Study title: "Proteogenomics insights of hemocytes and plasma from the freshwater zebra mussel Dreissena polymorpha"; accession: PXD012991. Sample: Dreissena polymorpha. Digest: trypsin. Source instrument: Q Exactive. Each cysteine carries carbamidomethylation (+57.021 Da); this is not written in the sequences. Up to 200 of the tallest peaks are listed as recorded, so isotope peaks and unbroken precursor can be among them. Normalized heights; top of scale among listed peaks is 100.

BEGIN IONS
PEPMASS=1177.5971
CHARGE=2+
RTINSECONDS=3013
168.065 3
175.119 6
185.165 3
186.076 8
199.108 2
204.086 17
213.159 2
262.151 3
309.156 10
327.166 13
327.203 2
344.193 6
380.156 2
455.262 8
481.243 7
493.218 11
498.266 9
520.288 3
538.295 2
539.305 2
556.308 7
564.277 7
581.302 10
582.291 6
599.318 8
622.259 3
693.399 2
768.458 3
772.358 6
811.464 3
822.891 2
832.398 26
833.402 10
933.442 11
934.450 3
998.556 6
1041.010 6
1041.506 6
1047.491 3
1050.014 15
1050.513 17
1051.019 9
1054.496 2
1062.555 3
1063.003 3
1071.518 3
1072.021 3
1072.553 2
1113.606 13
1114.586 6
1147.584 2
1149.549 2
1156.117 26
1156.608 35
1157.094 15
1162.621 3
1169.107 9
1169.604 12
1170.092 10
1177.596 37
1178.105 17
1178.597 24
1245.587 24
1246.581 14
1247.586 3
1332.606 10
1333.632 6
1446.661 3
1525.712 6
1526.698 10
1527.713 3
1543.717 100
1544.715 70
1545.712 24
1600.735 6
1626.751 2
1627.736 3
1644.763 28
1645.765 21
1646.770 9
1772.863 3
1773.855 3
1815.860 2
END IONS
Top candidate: VLPTQK[+43.0058]TPNSPTNTPLECASR (0.85)
PTMs: carbamylation on K6; Calculated monoisotopic mass: 2353.1696 Da; Error: +4.3 ppm; Explained intensity: 63%; Backbone bonds with an ion: 14 of 20; Species: Dreissena polymorpha; Precursor neutral mass: 2353.180 Da
Fragment matches: y_1 (175.119), a_2 (185.165), PT internal (199.108), b_2 (213.159), y_2 (262.151), PTQ-H2O internal (309.156), PTQ internal (327.166), y_4 (493.218), PTQK[+43.0058] internal (498.266), y_5 (622.259), b_6-NH3 (693.399), y_14^2 (772.358), b_7 (811.464), y_15^2 (822.891), y_7 (832.398), y_7 iso1 (833.402), y_8 (933.442), y_8 iso1 (934.450), y_9 (1047.491), y_19-NH3^2 (1063.003), y_19^2 (1071.518), y_19^2 iso1 (1072.021), precursor^2 (1177.596), precursor^2 iso1 (1178.105), precursor^2 iso2 (1178.597), y_11 (1245.587), y_11 iso1 (1246.581), y_11 iso2 (1247.586), y_12 (1332.606), y_13 (1446.661), y_14-H2O (1525.712), y_14-NH3 (1526.698), y_14-NH3 iso1 (1527.713), y_14 (1543.717), y_14 iso1 (1544.715), y_14 iso2 (1545.712), y_15-H2O (1626.751), y_15-NH3 (1627.736), y_15 (1644.763), y_15 iso1 (1645.765), y_15 iso2 (1646.770), y_16 (1815.860)